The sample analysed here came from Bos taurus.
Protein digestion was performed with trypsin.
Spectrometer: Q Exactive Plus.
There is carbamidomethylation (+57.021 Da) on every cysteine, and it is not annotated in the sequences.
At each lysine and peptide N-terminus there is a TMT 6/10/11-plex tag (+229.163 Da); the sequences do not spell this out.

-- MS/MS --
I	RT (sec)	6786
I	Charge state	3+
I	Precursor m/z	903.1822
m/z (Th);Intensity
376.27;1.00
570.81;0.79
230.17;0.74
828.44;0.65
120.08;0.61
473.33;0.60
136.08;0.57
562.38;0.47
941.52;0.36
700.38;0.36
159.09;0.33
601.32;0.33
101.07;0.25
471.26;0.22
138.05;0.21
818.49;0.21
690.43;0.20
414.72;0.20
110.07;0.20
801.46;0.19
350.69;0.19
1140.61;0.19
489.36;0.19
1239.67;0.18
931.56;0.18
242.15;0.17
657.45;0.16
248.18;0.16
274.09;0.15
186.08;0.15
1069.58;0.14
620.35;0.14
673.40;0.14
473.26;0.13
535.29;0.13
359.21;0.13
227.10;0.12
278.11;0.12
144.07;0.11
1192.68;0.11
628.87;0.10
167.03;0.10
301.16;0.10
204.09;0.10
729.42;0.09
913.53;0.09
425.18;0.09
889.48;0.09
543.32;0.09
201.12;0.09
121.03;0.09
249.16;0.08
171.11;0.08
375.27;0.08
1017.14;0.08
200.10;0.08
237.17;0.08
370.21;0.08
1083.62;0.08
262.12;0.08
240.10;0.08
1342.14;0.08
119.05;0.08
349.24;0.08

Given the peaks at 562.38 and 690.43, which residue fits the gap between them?
The gap comes to 128.05. The residue that fits is glutamine (Q), residue mass 128.06.

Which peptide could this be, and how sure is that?
NEQVQIQAVLYNFLQQSVK (0.90)

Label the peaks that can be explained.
{"376.27": "y1", "230.17": "tag ion", "828.44": "b5", "120.08": "Imm-F", "136.08": "Imm-Y", "562.38": "y3", "941.52": "b6", "700.38": "b4", "601.32": "b3", "101.07": "Imm-Q", "818.49": "y5", "690.43": "y4", "801.46": "y5-17", "1140.61": "b8", "1239.67": "b9", "931.56": "y6", "242.15": "internal QI", "1069.58": "b7", "673.40": "y4-17", "473.26": "b2", "278.11": "internal YN", "1192.68": "y8", "913.53": "a6", "425.18": "internal YNF", "171.11": "internal AV", "200.10": "internal QA", "370.21": "internal QIQ", "262.12": "internal NF"}

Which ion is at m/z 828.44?
m/z 828.44 is assigned as b5, that is, the first 5 residues (NEQVQ), charge 1+.